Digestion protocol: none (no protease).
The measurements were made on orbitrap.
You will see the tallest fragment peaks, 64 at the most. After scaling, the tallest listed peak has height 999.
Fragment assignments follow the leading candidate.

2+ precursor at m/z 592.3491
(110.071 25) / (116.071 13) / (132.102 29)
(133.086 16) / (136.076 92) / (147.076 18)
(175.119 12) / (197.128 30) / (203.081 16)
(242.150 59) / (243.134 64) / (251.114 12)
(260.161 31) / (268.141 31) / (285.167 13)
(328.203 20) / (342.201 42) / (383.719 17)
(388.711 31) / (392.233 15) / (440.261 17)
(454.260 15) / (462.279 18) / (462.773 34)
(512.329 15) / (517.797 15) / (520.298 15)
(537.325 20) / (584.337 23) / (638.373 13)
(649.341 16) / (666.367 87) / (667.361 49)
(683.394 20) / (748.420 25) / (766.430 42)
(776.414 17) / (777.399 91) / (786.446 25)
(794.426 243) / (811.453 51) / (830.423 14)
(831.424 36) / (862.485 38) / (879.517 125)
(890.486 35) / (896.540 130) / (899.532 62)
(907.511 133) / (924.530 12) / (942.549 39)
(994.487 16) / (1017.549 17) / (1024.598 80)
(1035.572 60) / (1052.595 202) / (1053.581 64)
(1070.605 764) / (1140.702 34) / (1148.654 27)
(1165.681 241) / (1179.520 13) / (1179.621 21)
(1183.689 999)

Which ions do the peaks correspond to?
132.102  y1
260.161  y2
786.446  y6
899.532  y7
285.167  b2
683.394  b5
342.201  b5^2
811.453  b6
924.530  b7
462.773  b7^2
1052.595  b8
242.150  y2-H2O
243.134  y2-NH3
268.141  b2-NH3
537.325  b4-NH3
666.367  b5-NH3
794.426  b6-NH3
907.511  b7-NH3
454.260  b7-NH3^2
1035.572  b8-NH3
517.797  b8-H2O^2
896.540  a7
1024.598  a8
1183.689  prec

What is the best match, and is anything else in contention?
QRLREQLQL
Confidence: 99%

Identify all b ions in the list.
b2, b5, b6, b7 and b8.